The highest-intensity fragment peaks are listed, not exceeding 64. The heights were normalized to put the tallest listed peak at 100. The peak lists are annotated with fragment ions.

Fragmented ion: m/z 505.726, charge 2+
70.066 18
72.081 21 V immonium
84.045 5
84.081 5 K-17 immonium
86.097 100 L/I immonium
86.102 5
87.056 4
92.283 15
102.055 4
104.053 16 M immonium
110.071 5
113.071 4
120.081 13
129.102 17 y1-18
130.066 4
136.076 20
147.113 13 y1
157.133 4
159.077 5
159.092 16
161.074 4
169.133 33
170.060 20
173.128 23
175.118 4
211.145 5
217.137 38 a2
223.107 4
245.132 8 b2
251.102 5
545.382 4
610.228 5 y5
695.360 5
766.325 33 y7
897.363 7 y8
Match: IMGVDC[Carbamidomethyl]GMK 0.95
Modified residues: carbamidomethylation on C6
Backbone bonds with an ion: 4 of 8
Observed mass: 1009.437 Da
Residues whose order the peaks leave open: G3-V4, D5-M8

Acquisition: Sample details: organism: Thalassiosira pseudonana; strain: CCMP1335; material: whole cells; treatment: zinc added (no cobalt); time: log phase; medium: EDTA-buffered trace metal seawater medium. Protease: trypsin. The instrument in this experiment was Q Exactive.